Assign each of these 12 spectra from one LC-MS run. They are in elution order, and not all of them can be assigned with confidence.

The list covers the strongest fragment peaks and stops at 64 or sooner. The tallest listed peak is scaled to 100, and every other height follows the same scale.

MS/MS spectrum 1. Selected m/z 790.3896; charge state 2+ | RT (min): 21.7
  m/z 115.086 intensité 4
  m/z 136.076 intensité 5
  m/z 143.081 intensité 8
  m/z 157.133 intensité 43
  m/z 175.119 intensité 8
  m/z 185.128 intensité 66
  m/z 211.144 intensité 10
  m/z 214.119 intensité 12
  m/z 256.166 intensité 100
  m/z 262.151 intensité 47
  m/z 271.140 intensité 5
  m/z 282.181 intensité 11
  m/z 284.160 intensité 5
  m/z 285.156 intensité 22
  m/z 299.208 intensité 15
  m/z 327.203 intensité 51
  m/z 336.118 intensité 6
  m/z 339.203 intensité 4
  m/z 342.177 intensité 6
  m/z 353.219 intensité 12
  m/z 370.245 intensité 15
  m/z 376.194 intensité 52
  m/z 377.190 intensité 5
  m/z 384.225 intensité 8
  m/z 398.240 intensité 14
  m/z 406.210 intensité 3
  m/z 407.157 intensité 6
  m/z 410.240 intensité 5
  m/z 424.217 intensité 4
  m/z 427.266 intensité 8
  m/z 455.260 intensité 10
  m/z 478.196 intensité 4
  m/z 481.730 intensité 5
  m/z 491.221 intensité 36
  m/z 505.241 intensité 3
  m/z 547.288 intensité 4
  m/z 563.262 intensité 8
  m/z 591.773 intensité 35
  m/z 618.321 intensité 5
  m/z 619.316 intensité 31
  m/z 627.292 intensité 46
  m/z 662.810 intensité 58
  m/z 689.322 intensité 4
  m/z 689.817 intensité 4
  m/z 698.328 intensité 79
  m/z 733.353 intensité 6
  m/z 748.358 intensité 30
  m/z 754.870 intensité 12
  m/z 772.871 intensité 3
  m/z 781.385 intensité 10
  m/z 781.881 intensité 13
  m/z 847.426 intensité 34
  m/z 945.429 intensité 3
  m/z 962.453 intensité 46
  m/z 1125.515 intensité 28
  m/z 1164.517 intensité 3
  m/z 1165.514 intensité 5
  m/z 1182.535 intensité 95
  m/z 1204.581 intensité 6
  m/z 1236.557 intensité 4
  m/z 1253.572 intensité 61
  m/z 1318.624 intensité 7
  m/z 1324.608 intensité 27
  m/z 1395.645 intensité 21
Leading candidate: LAQPLPMAHC[+71.0371]ANSR
Confidence: 60%
Lower-ranked matches: none of these 40%
Neutral mass: 1578.765 Da
Peak identities:
| m/z | ion |
|---|---|
| 157.133 | a2 |
| 175.119 | y1 |
| 185.128 | b2 |
| 262.151 | y2 |
| 339.203 | int. QPL |
| 376.194 | y3 |
| 410.240 | b4 |
| 689.322 | y12-18(2+) |
| 689.817 | y12-17(2+) |
| 698.328 | y12(2+) |
| 781.385 | precursor-18(2+) |
| 781.881 | precursor-17(2+) |
| 1204.581 | b11 |
| 1318.624 | b12 |
| 1395.645 | y12 |

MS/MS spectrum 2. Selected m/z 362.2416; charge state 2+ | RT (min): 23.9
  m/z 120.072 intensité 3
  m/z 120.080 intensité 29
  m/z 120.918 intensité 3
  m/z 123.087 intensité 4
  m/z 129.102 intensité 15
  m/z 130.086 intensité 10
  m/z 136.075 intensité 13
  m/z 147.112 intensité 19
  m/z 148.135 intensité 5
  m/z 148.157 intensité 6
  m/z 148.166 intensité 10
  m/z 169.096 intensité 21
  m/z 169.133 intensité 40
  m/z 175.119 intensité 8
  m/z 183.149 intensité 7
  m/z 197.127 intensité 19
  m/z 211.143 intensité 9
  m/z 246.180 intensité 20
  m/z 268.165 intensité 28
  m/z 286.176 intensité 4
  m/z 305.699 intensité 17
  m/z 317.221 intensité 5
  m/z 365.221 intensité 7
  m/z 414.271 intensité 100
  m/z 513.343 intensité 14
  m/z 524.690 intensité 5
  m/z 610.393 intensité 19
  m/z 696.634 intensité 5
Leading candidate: LPVPAVK
Confidence: 95%
Lower-ranked matches: none
Molecular formula: C35H62N8O8 | Share of listed intensity explained: 77% | Bond coverage: 6 of 6 | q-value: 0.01 | Neutral mass: 722.469 Da
Peak identities:
| m/z | ion |
|---|---|
| 129.102 | y1-18 |
| 130.086 | y1-17 |
| 147.112 | y1 |
| 169.096 | int. PA |
| 169.133 | int. PV-28 |
| 183.149 | a2 |
| 197.127 | int. PV |
| 211.143 | b2 |
| 246.180 | y2 |
| 268.165 | int. VPA |
| 305.699 | y6(2+) |
| 317.221 | y3 |
| 414.271 | y4 |
| 513.343 | y5 |
| 610.393 | y6 |

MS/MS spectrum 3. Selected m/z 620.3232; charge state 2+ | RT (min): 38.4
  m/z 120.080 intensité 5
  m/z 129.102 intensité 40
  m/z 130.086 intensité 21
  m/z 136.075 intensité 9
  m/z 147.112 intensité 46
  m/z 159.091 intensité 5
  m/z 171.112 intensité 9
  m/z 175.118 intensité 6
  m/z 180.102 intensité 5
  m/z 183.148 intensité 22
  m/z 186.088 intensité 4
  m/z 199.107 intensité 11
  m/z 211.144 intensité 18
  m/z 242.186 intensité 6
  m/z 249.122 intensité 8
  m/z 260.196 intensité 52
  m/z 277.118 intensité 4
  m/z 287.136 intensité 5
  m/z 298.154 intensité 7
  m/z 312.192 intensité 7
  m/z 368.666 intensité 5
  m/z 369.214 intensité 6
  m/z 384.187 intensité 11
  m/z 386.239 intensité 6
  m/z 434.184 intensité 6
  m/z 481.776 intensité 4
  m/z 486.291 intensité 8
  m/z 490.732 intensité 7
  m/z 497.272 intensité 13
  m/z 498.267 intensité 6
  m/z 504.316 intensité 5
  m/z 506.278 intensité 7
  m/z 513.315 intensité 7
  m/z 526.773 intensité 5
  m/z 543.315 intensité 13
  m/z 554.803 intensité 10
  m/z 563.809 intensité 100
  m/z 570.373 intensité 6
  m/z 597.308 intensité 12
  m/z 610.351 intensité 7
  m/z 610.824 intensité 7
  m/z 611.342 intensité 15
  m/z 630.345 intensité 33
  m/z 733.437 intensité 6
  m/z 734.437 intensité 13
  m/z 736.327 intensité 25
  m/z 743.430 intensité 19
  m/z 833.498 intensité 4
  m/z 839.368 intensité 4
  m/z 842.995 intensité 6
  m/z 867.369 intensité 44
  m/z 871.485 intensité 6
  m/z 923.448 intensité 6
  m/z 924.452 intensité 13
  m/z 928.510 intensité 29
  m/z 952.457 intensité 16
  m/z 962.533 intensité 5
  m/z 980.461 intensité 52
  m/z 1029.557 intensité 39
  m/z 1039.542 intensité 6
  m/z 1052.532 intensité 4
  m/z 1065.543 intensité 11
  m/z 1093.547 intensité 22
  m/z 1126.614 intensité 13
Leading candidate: GRETYEMLLK
Confidence: 90%
Lower-ranked matches: none
Molecular formula: C54H90N14O17S | Share of listed intensity explained: 40% | Bond coverage: 4 of 9 | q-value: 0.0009 | Neutral mass: 1238.632 Da
Peak identities:
| m/z | ion |
|---|---|
| 129.102 | y1-18 |
| 130.086 | y1-17 |
| 136.075 | immonium Y |
| 147.112 | y1 |
| 242.186 | y2-18 |
| 260.196 | y2 |
| 368.666 | b6(2+) |
| 434.184 | b7(2+) |
| 490.732 | b8(2+) |
| 504.316 | y4 |
| 736.327 | b6 |
| 839.368 | a7 |
| 867.369 | b7 |
| 952.457 | a8 |
| 980.461 | b8 |
| 1065.543 | a9 |
| 1093.547 | b9 |
Looks chimeric with: LPTGQISGPEIK/2 at m/z 620.35, with b2 211.144, b3 312.192, b4 369.214, y4 486.291, b5 497.272, y5 543.315, y6 630.345, y7 743.430, y8 871.485, y9 928.510, y10 1029.557, y11 1126.614

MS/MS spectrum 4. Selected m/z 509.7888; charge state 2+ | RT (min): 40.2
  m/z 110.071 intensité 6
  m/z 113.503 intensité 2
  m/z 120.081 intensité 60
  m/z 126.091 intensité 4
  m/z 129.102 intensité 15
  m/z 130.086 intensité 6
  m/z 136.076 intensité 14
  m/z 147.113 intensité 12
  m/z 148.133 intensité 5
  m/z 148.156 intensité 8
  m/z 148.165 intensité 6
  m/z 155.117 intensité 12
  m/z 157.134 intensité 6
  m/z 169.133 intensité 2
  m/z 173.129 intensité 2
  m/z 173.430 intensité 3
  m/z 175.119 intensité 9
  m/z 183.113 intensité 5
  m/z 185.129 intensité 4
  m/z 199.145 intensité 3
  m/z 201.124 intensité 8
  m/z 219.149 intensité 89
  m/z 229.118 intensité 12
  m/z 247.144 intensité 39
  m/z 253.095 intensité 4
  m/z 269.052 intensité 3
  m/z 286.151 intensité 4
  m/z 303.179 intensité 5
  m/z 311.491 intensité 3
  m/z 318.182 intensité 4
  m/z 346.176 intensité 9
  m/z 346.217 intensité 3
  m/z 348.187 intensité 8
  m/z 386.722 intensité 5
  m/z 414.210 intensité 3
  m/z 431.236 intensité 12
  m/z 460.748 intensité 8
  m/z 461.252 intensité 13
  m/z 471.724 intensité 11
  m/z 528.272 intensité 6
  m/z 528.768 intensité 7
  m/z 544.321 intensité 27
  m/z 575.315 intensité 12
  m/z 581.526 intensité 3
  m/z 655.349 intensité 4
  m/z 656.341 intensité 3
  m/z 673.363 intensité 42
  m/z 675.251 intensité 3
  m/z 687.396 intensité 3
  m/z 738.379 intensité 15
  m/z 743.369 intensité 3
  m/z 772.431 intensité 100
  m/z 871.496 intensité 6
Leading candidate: FVVELQQR
Confidence: 99%
Lower-ranked matches: none
Molecular formula: C46H75N13O13 | Share of listed intensity explained: 66% | Bond coverage: 7 of 7 | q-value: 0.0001 | Neutral mass: 1017.563 Da
Peak identities:
| m/z | ion |
|---|---|
| 120.081 | immonium F |
| 175.119 | y1 |
| 199.145 | int. VV |
| 201.124 | int. VE-28 |
| 219.149 | a2 |
| 229.118 | int. VE |
| 247.144 | b2 |
| 286.151 | y2-17 |
| 303.179 | y2 |
| 346.217 | b3 |
| 386.722 | y6(2+) |
| 414.210 | y3-17 |
| 431.236 | y3 |
| 544.321 | y4 |
| 655.349 | y5-18 |
| 656.341 | y5-17 |
| 673.363 | y5 |
| 772.431 | y6 |
| 871.496 | y7 |

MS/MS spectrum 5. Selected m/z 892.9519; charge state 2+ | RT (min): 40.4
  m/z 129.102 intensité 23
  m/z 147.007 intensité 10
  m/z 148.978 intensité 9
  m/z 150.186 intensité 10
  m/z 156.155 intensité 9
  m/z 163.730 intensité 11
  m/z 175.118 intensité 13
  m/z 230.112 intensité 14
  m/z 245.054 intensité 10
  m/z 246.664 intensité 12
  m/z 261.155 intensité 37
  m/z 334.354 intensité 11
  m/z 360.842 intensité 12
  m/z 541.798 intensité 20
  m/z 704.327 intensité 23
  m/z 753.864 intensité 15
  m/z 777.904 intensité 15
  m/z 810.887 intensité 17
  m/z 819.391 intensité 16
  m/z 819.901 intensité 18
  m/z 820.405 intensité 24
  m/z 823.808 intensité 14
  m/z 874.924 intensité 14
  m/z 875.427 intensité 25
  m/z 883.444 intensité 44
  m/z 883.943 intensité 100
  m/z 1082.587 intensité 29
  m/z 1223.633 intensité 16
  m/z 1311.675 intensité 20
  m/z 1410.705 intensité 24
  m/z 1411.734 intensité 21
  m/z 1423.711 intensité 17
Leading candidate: unassigned
Neutral mass: 1783.889 Da

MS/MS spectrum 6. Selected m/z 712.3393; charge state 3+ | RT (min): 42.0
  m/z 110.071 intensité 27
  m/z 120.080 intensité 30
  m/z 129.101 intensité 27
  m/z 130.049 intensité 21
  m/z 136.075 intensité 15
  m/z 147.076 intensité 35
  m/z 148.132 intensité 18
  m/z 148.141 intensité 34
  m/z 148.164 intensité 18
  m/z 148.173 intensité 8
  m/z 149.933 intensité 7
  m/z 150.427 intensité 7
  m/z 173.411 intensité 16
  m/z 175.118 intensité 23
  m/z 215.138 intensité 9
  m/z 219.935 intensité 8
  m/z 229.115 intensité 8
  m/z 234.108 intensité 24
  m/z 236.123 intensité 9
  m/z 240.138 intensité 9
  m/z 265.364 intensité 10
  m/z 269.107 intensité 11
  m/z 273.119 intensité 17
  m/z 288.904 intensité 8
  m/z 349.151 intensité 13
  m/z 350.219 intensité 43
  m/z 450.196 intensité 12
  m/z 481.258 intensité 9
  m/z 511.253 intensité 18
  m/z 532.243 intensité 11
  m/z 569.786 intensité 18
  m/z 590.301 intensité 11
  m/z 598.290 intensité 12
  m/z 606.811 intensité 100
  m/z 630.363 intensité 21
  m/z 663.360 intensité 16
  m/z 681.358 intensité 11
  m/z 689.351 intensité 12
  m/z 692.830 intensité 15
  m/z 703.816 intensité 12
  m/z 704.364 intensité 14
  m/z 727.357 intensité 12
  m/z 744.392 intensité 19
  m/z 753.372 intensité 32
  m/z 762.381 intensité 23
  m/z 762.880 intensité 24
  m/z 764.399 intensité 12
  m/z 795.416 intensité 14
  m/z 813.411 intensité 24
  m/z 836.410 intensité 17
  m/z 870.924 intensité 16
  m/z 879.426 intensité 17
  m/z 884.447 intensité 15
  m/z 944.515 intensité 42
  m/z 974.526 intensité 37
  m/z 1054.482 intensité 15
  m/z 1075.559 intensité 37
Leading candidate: no reliable match
Neutral mass: 2133.996 Da

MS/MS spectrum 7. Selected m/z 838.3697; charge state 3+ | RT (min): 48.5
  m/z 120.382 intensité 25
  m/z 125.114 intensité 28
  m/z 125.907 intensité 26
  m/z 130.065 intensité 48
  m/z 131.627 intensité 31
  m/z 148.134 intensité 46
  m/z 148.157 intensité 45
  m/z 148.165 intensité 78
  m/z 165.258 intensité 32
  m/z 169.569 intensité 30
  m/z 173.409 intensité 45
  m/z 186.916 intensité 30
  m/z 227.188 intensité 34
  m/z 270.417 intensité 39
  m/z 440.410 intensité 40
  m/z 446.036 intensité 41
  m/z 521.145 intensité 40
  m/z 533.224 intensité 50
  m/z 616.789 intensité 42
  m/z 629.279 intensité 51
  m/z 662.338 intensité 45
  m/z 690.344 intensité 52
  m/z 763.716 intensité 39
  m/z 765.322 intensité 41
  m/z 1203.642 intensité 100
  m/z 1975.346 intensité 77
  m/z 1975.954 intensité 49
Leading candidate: no peptide assigned
Neutral mass: 2512.087 Da

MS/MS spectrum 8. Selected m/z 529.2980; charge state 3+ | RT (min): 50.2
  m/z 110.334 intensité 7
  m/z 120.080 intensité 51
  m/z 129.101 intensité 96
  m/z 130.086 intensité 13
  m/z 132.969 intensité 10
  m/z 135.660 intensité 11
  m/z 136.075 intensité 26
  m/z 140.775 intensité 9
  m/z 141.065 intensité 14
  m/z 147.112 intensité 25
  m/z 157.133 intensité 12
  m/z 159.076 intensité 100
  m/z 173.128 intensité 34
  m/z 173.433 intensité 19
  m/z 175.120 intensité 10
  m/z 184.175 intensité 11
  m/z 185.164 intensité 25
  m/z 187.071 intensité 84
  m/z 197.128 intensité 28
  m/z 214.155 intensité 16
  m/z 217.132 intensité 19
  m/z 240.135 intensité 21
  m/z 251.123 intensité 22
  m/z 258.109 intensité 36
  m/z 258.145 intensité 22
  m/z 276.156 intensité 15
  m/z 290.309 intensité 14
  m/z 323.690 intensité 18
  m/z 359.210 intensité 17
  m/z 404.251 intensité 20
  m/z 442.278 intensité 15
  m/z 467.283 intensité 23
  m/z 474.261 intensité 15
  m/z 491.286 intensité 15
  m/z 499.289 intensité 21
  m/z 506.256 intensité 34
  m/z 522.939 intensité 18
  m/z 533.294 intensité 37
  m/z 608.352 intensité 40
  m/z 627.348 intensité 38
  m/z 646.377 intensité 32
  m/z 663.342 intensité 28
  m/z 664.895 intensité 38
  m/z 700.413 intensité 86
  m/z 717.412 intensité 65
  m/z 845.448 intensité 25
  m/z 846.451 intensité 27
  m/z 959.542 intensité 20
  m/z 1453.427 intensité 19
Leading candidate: DAALKQLEALEKEK
Confidence: 99%
Lower-ranked matches: none
Molecular formula: C69H120N18O24 | Share of listed intensity explained: 61% | Bond coverage: 12 of 13 | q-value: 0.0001 | Neutral mass: 1584.872 Da
Peak identities:
| m/z | ion |
|---|---|
| 129.101 | y1-18 |
| 130.086 | y1-17 |
| 147.112 | y1 |
| 159.076 | a2 |
| 187.071 | b2 |
| 258.109 | b3 |
| 258.145 | y2-18 |
| 276.156 | y2 |
| 323.690 | y5(2+) |
| 359.210 | y6(2+) |
| 404.251 | y3 |
| 499.289 | b5 |
| 533.294 | y4 |
| 608.352 | y10(2+) |
| 627.348 | b6 |
| 646.377 | y5 |
| 664.895 | y11(2+) |
| 700.413 | y12(2+) |
| 717.412 | y6 |
| 846.451 | y7 |
| 959.542 | y8 |

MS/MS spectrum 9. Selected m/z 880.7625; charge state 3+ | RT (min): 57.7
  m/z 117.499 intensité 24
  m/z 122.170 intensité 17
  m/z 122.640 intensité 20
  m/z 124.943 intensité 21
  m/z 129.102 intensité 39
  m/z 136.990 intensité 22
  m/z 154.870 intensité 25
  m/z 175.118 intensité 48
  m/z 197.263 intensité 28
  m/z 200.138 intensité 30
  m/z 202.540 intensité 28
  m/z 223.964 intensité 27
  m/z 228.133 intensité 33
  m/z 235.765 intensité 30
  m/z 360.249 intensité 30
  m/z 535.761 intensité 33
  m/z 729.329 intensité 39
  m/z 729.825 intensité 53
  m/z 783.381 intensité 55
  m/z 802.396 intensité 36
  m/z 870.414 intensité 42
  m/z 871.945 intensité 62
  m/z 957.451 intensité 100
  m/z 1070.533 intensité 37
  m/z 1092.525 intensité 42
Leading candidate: LLTSHTGNTSNSEDILSSAC[+71.0371]YTVR
Confidence: 90%
Lower-ranked matches: none
Neutral mass: 2639.266 Da
Peak identities:
| m/z | ion |
|---|---|
| 175.118 | y1 |
| 535.761 | y9(2+) |
| 729.329 | b14(2+) |
| 729.825 | b14(2+)+i |
| 783.381 | y6 |
| 870.414 | y7 |
| 957.451 | y8 |
| 1070.533 | y9 |

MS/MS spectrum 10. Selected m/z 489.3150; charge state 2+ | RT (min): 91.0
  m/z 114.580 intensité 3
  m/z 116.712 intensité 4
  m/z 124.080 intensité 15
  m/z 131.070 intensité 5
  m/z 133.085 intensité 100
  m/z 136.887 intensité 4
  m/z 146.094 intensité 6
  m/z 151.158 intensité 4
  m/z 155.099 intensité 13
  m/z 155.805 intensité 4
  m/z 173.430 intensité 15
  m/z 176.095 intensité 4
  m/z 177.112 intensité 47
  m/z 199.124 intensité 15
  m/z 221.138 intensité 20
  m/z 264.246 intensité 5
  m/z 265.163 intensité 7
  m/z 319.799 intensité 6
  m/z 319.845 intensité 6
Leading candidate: no peptide assigned
Neutral mass: 976.615 Da

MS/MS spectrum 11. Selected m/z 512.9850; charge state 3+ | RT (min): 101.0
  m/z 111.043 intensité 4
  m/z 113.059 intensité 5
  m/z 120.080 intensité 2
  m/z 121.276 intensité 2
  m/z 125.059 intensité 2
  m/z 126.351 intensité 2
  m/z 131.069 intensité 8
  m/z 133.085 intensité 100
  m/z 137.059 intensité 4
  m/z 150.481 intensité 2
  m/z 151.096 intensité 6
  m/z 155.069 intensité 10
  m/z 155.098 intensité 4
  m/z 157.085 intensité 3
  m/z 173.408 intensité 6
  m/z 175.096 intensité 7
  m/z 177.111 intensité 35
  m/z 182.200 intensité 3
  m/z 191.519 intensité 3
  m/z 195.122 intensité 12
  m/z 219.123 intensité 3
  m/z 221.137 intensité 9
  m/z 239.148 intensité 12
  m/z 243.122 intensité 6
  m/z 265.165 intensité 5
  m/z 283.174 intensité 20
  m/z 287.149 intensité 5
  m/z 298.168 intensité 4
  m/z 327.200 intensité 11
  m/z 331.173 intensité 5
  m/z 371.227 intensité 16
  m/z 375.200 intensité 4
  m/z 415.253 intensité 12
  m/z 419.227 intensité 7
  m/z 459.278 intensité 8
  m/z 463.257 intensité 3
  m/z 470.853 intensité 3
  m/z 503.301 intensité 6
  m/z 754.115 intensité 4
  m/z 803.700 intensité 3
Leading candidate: no reliable match
Neutral mass: 1535.933 Da

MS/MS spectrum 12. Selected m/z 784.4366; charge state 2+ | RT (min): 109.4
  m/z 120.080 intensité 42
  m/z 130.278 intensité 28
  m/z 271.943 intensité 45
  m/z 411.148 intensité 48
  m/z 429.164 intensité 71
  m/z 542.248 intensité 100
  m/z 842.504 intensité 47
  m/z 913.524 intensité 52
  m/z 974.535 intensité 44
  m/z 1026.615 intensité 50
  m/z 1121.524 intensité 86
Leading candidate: [Gln->pyro-Glu]-QTSEILAVQNLLQK
Confidence: 60%
Lower-ranked matches: none of these 40%
Neutral mass: 1566.859 Da
Peak identities:
| m/z | ion |
|---|---|
| 411.148 | b4-18 |
| 429.164 | b4 |
| 542.248 | b5 |
| 842.504 | y7 |
| 1026.615 | y9 |

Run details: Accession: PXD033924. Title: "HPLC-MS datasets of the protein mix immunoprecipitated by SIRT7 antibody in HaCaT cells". The sample was prepared from Homo sapiens. Enzyme: trypsin. The peptide ions were fragmented by HCD; the mass spectrometer was Orbitrap Fusion.